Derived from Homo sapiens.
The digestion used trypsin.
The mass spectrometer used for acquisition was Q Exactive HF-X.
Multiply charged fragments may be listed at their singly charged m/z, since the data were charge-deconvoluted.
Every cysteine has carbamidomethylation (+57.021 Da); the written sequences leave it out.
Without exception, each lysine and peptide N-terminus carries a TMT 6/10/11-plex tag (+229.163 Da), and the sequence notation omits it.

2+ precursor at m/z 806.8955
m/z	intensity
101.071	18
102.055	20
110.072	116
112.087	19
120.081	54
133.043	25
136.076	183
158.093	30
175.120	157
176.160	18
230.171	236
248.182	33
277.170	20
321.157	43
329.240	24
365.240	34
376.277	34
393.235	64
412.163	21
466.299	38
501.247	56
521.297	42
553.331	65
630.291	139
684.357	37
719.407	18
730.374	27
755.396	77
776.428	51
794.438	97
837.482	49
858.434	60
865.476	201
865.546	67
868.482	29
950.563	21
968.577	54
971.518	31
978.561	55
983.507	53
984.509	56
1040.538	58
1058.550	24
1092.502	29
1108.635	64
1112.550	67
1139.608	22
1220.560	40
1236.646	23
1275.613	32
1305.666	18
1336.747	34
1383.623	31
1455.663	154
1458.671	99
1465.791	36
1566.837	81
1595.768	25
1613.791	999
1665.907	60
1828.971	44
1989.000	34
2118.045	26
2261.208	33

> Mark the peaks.
y1+ (175.120), y3+ (501.247), y4+ (630.291), y8+ (1092.502), y9+ (1220.560), b1+ (393.235), b2+ (521.297), b3+ (684.357), b4+ (755.396), b5+ (868.482), b6+ (983.507), b7+ (1112.550), b8+ (1275.613), y1-NH3+ (158.093), y2-NH3+ (321.157), a1+ (365.240), immonium Q (101.071), immonium E (102.055), immonium R-NH3 (112.087), immonium Y (136.076), cleaved tag (230.171), b6+ 13C (984.509)

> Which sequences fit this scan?
YQYAIDEYYR
Probability correct: 99%

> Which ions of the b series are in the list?
b1, b2, b3, b4, b5, b6, b7 and b8.